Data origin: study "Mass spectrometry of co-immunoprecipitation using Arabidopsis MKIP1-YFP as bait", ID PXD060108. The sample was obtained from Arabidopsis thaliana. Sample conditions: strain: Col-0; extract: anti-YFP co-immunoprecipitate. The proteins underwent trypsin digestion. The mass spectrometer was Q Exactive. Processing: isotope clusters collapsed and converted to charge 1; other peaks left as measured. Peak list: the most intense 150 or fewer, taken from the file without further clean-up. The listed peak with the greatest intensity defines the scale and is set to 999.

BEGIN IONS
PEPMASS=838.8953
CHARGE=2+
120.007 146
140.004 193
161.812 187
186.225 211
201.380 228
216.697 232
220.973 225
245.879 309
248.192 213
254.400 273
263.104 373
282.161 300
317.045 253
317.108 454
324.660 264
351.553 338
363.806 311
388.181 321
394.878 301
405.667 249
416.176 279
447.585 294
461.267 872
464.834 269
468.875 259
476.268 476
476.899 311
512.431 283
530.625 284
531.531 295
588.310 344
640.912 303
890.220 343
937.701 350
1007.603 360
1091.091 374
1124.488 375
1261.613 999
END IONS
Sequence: SDNVIEEEGVELTDK
Confidence in the match: 60%
Precursor neutral mass: 1675.776 Da
Identified fragments: 317.11 b3, 388.18 a4, 416.18 b4, 476.27 y4, 1261.61 y11